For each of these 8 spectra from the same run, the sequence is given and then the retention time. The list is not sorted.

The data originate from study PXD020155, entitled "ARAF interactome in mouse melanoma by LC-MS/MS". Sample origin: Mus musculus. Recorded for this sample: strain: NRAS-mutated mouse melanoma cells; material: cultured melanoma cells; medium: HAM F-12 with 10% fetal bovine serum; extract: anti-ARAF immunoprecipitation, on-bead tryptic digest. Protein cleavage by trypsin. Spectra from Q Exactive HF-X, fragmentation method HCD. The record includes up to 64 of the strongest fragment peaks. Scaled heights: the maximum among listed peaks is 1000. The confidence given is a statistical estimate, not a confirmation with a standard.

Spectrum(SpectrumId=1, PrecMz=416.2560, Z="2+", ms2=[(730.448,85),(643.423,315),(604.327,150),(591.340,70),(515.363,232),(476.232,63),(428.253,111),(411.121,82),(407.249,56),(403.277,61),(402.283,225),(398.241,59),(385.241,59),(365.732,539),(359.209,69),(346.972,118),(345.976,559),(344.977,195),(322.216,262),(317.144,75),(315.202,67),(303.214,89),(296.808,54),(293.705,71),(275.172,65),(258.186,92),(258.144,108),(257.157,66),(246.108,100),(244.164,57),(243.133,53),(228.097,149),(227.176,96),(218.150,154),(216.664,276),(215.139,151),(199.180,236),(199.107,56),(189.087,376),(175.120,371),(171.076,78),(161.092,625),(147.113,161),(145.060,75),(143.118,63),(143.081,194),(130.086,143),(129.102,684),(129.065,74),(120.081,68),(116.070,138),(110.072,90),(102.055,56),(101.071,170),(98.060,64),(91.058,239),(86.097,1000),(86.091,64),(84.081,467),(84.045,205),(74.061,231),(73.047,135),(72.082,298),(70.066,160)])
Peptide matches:
* TSGALVKR | near certain, 99%
Fragment ions: 175.120 -> y1; 303.214 -> y2; 402.283 -> y3; 515.363 -> y4; 258.186 -> y4^2; 293.705 -> y5^2; 643.423 -> y6; 322.216 -> y6^2; 730.448 -> y7; 365.732 -> y7^2; 189.087 -> b2; 246.108 -> b3; 317.144 -> b4; 171.076 -> b2-H2O; 228.097 -> b3-H2O; 74.061 -> a1; 161.092 -> a2; 407.249 -> precursor-H2O^2; 101.071 -> GA-CO internal; 129.065 -> GA internal; 145.060 -> SG internal; 72.082 -> immonium V; 84.081 -> immonium K-NH3; 86.097 -> immonium L/I
Elution time: 18.3 minutes

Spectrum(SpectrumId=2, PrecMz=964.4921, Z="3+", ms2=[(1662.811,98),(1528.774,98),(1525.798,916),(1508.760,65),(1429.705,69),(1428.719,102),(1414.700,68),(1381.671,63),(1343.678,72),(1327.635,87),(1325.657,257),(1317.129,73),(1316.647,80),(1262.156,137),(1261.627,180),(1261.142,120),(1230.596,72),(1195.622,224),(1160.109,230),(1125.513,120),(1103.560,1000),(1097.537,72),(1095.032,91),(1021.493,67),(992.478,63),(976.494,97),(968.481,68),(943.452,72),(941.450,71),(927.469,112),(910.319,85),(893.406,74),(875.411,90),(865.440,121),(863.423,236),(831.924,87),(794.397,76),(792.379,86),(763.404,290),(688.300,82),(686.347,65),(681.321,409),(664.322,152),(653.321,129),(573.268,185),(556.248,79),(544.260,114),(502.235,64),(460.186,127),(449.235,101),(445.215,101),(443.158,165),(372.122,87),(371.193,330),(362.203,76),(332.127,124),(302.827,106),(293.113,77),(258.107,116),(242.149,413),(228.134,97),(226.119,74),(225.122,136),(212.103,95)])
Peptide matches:
* IQEMALPMMLAHPPQNLIAQSQSGTGK | near certain, 99%
Fragment ions: 362.203 -> y4; 449.235 -> y5; 225.122 -> y5^2; 664.322 -> y7; 792.379 -> y8; 863.423 -> y9; 976.494 -> y10; 1428.719 -> y14; 1525.798 -> y15; 763.404 -> y15^2; 831.924 -> y16^2; 1103.560 -> y21^2; 1160.109 -> y22^2; 1195.622 -> y23^2; 1261.142 -> y24^2; 1325.657 -> y25^2; 242.149 -> b2; 371.193 -> b3; 502.235 -> b4; 573.268 -> b5; 686.347 -> b6; 1508.760 -> y15-NH3; 1095.032 -> y21-NH3^2; 1316.647 -> y25-H2O^2; 1317.129 -> y25-NH3^2; 556.248 -> b5-NH3; 226.119 -> PQ internal; 228.134 -> NL internal; 258.107 -> QE internal; 332.127 -> EMA internal; 445.215 -> EMAL internal; 460.186 -> QEMA internal; 544.260 -> PMMLA internal; 681.321 -> PMMLAH internal
Elution time: 81.2 minutes

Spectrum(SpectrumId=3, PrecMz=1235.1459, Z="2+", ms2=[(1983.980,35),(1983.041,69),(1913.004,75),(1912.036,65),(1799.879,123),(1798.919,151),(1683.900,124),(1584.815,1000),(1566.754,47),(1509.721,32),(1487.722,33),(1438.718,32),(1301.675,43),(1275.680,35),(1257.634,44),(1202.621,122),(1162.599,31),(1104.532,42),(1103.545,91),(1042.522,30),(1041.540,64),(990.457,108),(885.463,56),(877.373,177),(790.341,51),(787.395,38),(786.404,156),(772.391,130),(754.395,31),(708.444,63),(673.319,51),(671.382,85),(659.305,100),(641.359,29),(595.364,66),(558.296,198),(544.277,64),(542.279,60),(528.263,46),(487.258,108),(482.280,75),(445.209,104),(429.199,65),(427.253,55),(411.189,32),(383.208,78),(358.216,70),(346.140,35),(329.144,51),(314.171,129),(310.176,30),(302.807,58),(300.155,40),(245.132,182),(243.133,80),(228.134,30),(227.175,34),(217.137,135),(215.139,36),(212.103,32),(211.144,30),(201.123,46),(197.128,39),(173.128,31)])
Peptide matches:
* MIIEALDVPWVVLLSMDSFYK | near certain, 99%
Fragment ions: 310.176 -> y2; 544.277 -> y4; 659.305 -> y5; 790.341 -> y6; 877.373 -> y7; 990.457 -> y8; 1103.545 -> y9; 1202.621 -> y10; 1301.675 -> y11; 1584.815 -> y13; 1683.900 -> y14; 1798.919 -> y15; 1983.041 -> y17; 245.132 -> b2; 358.216 -> b3; 487.258 -> b4; 558.296 -> b5; 671.382 -> b6; 786.404 -> b7; 885.463 -> b8; 217.137 -> a2; 173.128 -> LS-CO internal; 197.128 -> VP internal; 201.123 -> LS internal; 215.139 -> IE-CO internal; 227.175 -> II internal; 243.133 -> IE internal; 300.155 -> ALD internal; 314.171 -> IEA internal; 383.208 -> VPW internal; 427.253 -> IIEA internal; 429.199 -> EALD internal; 482.280 -> VPWV internal; 595.364 -> PWVVL internal; 708.444 -> PWVVLL internal
Elution time: 106.3 minutes

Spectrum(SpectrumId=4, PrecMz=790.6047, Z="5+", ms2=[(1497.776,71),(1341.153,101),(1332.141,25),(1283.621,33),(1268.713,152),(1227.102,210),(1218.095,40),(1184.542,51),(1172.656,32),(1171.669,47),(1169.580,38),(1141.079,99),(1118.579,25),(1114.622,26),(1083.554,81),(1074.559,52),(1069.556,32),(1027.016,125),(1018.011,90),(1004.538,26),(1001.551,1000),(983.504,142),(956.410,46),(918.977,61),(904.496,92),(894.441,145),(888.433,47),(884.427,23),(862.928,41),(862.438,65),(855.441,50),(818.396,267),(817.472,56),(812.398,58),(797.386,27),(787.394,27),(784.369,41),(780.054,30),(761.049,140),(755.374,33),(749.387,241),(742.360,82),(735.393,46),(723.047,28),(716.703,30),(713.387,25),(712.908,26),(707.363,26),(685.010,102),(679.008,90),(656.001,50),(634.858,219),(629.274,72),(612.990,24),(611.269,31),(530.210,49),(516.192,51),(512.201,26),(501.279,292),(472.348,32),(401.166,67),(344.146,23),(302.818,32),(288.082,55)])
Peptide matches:
* RFLELSKEDELHPELESLDGDLDPGLPSTEDVILK | near certain, 99%
Fragment ions: 472.348 -> y4; 817.472 -> y7; 904.496 -> y8; 1001.551 -> y9; 501.279 -> y9^2; 1114.622 -> y10; 1171.669 -> y11; 1268.713 -> y12; 634.858 -> y12^2; 1118.579 -> b9; 1497.776 -> b12; 749.387 -> b12^2; 862.438 -> b14^2; 918.977 -> b15^2; 612.990 -> b15^3; 983.504 -> b16^2; 656.001 -> b16^3; 1027.016 -> b17^2; 685.010 -> b17^3; 1083.554 -> b18^2; 1141.079 -> b19^2; 761.049 -> b19^3; 1169.580 -> b20^2; 780.054 -> b20^3; 1227.102 -> b21^2; 818.396 -> b21^3; 1283.621 -> b22^2; 1341.153 -> b23^2; 894.441 -> b23^3; 1018.011 -> b17-H2O^2; 1074.559 -> b18-H2O^2; 1218.095 -> b21-H2O^2; 1332.141 -> b23-H2O^2; 288.082 -> DGD internal; 344.146 -> DLD internal; 401.166 -> LDGD internal; 530.210 -> PSTED internal; 629.274 -> PSTEDV internal
Elution time: 84.4 minutes

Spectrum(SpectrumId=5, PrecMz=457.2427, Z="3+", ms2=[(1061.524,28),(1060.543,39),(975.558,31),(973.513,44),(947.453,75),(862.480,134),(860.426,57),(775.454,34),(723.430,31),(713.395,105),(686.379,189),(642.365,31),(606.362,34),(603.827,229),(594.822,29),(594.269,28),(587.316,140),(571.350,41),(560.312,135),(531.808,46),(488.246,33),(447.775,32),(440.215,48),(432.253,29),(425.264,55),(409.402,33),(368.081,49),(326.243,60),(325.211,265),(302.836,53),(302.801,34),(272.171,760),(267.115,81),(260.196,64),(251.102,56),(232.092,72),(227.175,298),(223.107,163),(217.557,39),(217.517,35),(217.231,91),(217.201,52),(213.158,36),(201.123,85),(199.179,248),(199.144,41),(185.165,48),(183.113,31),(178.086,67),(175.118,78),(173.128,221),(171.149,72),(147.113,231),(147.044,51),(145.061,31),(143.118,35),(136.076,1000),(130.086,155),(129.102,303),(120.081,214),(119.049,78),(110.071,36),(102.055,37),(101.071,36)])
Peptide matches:
* YSGSLSVREMLK | near certain, 99%
Fragment ions: 147.113 -> y1; 260.196 -> y2; 775.454 -> y6; 862.480 -> y7; 975.558 -> y8; 531.808 -> y9^2; 560.312 -> y10^2; 603.827 -> y11^2; 251.102 -> b2; 129.102 -> y1-H2O; 130.086 -> y1-NH3; 594.822 -> y11-H2O^2; 223.107 -> a2; 232.092 -> SGS internal; 102.055 -> immonium E; 136.076 -> immonium Y
Elution time: 48.0 minutes

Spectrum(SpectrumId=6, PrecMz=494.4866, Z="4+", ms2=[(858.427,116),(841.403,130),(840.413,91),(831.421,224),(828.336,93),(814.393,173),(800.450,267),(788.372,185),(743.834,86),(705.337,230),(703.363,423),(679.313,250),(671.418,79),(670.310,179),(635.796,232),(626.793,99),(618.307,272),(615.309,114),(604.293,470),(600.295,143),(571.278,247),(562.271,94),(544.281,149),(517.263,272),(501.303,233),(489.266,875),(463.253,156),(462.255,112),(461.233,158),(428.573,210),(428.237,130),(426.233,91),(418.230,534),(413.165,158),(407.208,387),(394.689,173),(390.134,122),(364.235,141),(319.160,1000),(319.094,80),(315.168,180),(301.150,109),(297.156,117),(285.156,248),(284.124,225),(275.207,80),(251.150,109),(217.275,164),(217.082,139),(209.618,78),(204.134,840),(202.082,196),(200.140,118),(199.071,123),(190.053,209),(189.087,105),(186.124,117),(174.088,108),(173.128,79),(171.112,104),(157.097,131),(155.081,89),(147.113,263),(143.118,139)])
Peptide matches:
* NSLKGDKDPGEESEAVDGK | near certain, 99%
Fragment ions: 147.113 -> y1; 204.134 -> y2; 319.160 -> y3; 418.230 -> y4; 209.618 -> y4^2; 489.266 -> y5; 618.307 -> y6; 705.337 -> y7; 202.082 -> b2; 315.168 -> b3; 615.309 -> b6; 858.427 -> b8; 571.278 -> b11^2; 635.796 -> b12^2; 679.313 -> b13^2; 743.834 -> b14^2; 186.124 -> y2-H2O; 301.150 -> y3-H2O; 600.295 -> y6-H2O; 297.156 -> b3-H2O; 426.233 -> b4-NH3; 840.413 -> b8-H2O; 841.403 -> b8-NH3; 562.271 -> b11-H2O^2; 626.793 -> b12-H2O^2; 670.310 -> b13-H2O^2; 174.088 -> a2; 143.118 -> AV-CO internal; 155.081 -> PG internal; 171.112 -> AV internal; 189.087 -> ES-CO internal; 199.071 -> ES-H2O internal; 217.082 -> ES internal; 284.124 -> PGE internal; 413.165 -> PGEE internal
Elution time: 23.4 minutes

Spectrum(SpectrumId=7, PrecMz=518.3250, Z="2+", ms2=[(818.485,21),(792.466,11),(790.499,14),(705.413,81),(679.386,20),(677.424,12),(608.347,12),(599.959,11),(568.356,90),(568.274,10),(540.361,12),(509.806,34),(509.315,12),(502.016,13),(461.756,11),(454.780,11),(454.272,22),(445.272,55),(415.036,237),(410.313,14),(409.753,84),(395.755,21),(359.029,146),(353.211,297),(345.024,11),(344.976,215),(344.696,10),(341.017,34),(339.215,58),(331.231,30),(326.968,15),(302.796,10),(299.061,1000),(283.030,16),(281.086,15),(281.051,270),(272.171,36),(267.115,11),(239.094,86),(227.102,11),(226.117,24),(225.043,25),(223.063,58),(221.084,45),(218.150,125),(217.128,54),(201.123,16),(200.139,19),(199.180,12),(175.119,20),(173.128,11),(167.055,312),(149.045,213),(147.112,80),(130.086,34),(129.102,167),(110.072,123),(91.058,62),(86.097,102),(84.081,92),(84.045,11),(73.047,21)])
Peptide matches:
* NRALLHIAK | very likely, 95%
Fragment ions: 147.112 -> y1; 218.150 -> y2; 331.231 -> y3; 568.356 -> b5; 705.413 -> b6; 353.211 -> b6^2; 409.753 -> b7^2; 445.272 -> b8^2; 129.102 -> y1-H2O; 130.086 -> y1-NH3; 200.139 -> y2-H2O; 201.123 -> y2-NH3; 344.696 -> b6-NH3^2; 540.361 -> a5; 677.424 -> a6; 509.315 -> precursor-H2O^2; 509.806 -> precursor-NH3^2; 84.081 -> immonium K-NH3; 86.097 -> immonium L/I; 110.072 -> immonium H
Elution time: 24.4 minutes

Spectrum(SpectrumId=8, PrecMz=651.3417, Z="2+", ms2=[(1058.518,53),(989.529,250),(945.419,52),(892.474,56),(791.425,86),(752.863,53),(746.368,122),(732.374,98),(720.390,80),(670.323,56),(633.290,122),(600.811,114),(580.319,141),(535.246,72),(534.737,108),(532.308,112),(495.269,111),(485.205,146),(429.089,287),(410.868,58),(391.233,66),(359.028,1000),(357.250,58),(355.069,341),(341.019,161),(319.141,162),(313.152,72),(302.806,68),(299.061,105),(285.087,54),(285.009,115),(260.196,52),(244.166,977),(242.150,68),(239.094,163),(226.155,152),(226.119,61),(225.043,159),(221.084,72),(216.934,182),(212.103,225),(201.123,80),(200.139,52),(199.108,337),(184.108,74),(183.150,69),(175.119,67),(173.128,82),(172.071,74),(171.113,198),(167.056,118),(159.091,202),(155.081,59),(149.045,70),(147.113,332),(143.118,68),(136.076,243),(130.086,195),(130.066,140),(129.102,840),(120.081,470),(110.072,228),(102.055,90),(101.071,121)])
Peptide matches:
* TPNPTASEFIPK | near certain, 99%
Fragment ions: 147.113 -> y1; 244.166 -> y2; 357.250 -> y3; 720.390 -> y6; 791.425 -> y7; 892.474 -> y8; 989.529 -> y9; 495.269 -> y9^2; 600.811 -> y11^2; 199.108 -> b2; 313.152 -> b3; 945.419 -> b9; 1058.518 -> b10; 129.102 -> y1-H2O; 130.086 -> y1-NH3; 226.155 -> y2-H2O; 171.113 -> a2; 633.290 -> PTASEF internal; 102.055 -> immonium E; 120.081 -> immonium F
Elution time: 53.7 minutes